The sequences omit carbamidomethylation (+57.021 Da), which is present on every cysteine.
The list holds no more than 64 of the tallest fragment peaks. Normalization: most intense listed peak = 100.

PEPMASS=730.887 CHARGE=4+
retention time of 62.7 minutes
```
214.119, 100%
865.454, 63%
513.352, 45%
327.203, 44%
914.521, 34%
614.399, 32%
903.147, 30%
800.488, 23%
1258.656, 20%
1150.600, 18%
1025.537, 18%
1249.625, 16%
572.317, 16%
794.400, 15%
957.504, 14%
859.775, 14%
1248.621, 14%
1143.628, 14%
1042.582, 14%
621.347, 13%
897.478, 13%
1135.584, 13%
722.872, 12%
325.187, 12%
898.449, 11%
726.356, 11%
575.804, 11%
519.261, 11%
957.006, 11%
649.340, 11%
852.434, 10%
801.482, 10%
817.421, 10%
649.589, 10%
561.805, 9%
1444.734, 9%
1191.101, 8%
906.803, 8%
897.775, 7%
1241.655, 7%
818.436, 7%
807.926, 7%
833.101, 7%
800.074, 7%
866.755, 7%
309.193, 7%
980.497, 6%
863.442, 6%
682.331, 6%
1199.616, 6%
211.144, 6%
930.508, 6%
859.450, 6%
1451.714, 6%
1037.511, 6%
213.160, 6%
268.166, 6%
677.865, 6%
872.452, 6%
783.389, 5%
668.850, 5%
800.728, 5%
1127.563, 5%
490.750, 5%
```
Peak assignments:
513.352  y4
614.399  y5 +T
800.488  y6 +W
914.521  y7 +N
1042.582  y8 +Q
1143.628  y9 +T
572.317  y9^2
1258.656  y10 +D
1444.734  y11 +W
722.872  y11^2
807.926  y13^2 +GL
957.006  y16^2 +GIQ
1025.537  y17^2 +H
1135.584  y19^2 +GY
1199.616  y20^2 +Q
800.074  y20^3
833.101  y21^3 +V
865.454  y22^3 +P
649.340  y22^4
903.147  y23^3 +L
214.119  b2 +NV
327.203  b3 +L
863.442  y14-17^2
1191.101  y20-17^2
309.193  b3-18
211.144  internal-LP
213.160  internal-VL
325.187  internal-PVQ
682.331  internal-PVQGYH
649.589  y22^4+i
957.504  y16^2+i
Candidate peptides:
* NVLPVQGYHGIQGLWDTQNWTPLKR, probability 99%
PTMs: none | Elemental formula: C134H202N38O36 | Calculated mass: 2919.5144 Da | Bond coverage: 16 of 24 | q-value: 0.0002 | Protein match: Uncharacterized protein (PSYICH_LOCUS1702, A0A9P0CBI3) | Species: Psylliodes chrysocephalus | Neutral mass: 2919.519 Da

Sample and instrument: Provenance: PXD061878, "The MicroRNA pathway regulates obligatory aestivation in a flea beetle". The sample originates from Psylliodes chrysocephalus. Recorded for this sample: material: whole body, adult females (pool of 4). The digesting enzyme was trypsin. Tandem mass spectra were obtained on Q Exactive by means of HCD fragmentation.